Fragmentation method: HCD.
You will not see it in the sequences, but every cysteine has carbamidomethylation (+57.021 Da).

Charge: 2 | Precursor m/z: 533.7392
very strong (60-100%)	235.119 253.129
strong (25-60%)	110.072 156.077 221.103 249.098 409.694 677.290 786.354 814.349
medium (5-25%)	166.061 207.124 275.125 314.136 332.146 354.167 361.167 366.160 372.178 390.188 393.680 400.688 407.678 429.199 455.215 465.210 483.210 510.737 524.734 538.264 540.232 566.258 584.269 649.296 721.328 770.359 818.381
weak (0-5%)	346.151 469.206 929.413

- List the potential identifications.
  (pyro)-QHPHGHHPH
Posterior probability: 99%

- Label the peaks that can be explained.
  253.129	y2
235.119	y2-H2O
249.098	b2
156.077	y1
110.072	imm H
814.349	b7
409.694	y7²⁺
221.103	a2
786.354	a7
677.290	b6
818.381	y7
566.258	PHGHH internal
584.269	y5
483.210	b4
649.296	a6
361.167	y6²⁺
455.215	a4
540.232	b5
332.146	HGH internal
721.328	y6
524.734	precursor-H2O²⁺
407.678	b7²⁺
390.188	y3
372.178	y3-H2O
275.125	HH internal
429.199	HPHG internal
346.151	b3
469.206	HGHH internal

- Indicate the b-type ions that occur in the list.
  b2, b3, b4, b5, b6 and b7.